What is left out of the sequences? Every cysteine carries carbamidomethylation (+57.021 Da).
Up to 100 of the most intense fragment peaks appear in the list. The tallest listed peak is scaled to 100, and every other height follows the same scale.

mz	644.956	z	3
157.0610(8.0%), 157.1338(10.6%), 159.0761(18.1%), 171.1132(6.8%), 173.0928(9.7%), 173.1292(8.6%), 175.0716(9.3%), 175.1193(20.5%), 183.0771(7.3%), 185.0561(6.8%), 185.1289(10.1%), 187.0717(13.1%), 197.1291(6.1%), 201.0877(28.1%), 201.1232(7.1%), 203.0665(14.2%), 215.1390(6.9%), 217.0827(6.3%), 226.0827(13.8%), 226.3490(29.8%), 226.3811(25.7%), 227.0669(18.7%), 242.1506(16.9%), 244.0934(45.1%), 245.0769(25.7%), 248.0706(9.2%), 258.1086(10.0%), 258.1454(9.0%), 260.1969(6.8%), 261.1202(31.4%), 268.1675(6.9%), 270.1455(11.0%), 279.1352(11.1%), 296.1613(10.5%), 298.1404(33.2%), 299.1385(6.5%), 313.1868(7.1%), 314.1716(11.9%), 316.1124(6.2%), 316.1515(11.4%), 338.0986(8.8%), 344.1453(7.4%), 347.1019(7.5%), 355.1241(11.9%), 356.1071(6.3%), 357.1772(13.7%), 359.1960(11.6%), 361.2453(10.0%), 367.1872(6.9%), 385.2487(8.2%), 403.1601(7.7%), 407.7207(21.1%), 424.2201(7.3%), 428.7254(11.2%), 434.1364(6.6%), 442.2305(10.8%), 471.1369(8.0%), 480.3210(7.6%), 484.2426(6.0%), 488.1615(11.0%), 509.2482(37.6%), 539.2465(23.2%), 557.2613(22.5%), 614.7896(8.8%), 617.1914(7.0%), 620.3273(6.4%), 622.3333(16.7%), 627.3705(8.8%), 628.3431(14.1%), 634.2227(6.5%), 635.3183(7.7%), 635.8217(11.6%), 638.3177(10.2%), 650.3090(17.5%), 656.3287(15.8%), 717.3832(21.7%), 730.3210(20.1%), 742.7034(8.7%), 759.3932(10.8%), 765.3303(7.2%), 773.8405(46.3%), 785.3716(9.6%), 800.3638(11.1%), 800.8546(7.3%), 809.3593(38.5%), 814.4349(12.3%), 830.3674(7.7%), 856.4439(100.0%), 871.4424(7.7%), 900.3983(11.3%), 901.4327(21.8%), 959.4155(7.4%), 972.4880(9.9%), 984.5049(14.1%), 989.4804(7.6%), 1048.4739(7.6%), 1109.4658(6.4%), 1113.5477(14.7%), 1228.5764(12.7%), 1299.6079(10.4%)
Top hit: N[+0.9840]SIASCADEQPHIGNYR - secure
PTMs: deamidation on N1 | Theoretical neutral mass: 1931.8432 Da | Matched intensity: 36% | Cleavages seen: 13 of 16 | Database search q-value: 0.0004 | Order not shown by the fragments: N1-S2, G14-Y16
Fragment assignments: 856.4439 y7, 773.8405 y13(2+), 809.3593 y14(2+), 509.2482 y4, 298.1404 b3-18, 175.1193 y1, 730.3210 y12(2+), 650.3090 y11(2+), 622.3333 y5, 1113.5477 y9, 203.0665 b2, 984.5049 y8, 1228.5764 y10, 359.1960 internal SIAS, 316.1515 b3, 428.7254 y7(2+), 759.3932 y6, 1299.6079 y11, 175.0716 a2, 614.7896 y10(2+), 347.1019 internal CAD, 765.3303 y13-17(2+), 185.0561 b2-18, 434.1364 internal SCAD, 316.1124 internal ADE, 484.2426 y8-17(2+)

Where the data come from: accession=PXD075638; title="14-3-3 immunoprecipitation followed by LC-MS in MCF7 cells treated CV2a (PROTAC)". Organism of origin: Homo sapiens. Recorded for this sample: strain: MCF7; material: cells; extract: pan-14-3-3 immunoprecipitation. Digestion enzyme: trypsin. The instrument in this experiment was Orbitrap Exploris 480; ions were fragmented by HCD.